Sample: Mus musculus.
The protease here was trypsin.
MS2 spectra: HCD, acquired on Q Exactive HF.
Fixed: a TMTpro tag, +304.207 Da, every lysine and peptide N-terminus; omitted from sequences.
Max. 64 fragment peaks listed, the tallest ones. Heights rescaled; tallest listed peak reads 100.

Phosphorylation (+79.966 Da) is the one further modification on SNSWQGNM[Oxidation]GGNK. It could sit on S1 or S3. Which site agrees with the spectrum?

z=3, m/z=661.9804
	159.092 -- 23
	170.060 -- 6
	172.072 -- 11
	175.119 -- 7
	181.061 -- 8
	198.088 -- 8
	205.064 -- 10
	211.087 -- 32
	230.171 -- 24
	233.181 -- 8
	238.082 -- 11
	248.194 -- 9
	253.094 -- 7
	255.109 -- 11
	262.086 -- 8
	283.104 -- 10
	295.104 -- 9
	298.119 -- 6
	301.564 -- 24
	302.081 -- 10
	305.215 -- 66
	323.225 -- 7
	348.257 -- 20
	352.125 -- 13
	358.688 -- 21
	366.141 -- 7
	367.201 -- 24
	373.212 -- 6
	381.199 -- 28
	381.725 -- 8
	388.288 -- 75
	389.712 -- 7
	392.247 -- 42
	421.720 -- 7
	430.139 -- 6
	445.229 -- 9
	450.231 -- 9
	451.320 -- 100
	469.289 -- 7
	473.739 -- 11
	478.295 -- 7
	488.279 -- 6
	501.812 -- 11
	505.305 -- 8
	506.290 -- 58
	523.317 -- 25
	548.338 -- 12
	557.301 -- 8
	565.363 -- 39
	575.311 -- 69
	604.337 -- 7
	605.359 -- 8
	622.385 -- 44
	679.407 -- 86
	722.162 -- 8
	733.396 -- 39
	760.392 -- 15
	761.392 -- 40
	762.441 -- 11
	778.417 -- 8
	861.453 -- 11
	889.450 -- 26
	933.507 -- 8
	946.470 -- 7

Modified at S3: SNS[Phospho]WQGNM[Oxidation]GGNK. The site that agrees with b1 at 392.247 and b2 at 506.290 is S3 and not S1.

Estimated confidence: almost certain
Assignments: y1 451.320; y4 679.407; b3-H3PO4 575.311; intact tag 305.215; b2 506.290; y3 622.385; b1 392.247; b4-H3PO4 761.392; y2 565.363; b5-H3PO4 889.450; W immonium 159.092; y2-NH3 548.338; int. GN 172.072; y5-CH4SO 762.441; int. M[Oxidation]G 205.064; int. NM[Oxidation] 262.086; y3-NH3 605.359; y7-CH4SO 933.507; a2 478.295; b6-H3PO4 946.470; b2-H2O 488.279